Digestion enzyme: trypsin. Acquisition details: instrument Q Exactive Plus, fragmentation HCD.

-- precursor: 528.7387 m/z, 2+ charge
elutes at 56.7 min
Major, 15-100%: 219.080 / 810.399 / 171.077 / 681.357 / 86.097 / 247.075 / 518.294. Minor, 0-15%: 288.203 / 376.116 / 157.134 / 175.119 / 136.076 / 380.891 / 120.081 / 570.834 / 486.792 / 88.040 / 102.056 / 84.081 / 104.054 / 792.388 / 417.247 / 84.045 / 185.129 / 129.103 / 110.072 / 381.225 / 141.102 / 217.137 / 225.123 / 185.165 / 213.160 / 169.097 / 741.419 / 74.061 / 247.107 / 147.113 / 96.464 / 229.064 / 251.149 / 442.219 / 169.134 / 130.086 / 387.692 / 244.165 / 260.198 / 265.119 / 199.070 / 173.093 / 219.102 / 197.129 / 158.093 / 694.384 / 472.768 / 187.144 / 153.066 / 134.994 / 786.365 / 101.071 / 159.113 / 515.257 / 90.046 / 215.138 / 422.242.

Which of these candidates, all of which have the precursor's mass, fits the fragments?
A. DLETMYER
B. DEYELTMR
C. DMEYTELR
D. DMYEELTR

The answer is C.

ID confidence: 99%
Interpreted peaks:
m/z 74.061: imm(T)
m/z 84.045: imm(E-H2O)
m/z 86.097: imm(L/I)
m/z 88.040: a1
m/z 102.056: imm(E)
m/z 104.054: imm(M)
m/z 136.076: imm(Y)
m/z 158.093: y1-NH3
m/z 175.119: y1
m/z 219.080: a2
m/z 229.064: b2-H2O
m/z 247.075: b2
m/z 247.107: internal-YT-H2O
m/z 265.119: internal-YT
m/z 288.203: y2
m/z 376.116: b3
m/z 417.247: y3
m/z 518.294: y4
m/z 681.357: y5
m/z 792.388: y6-H2O
m/z 810.399: y6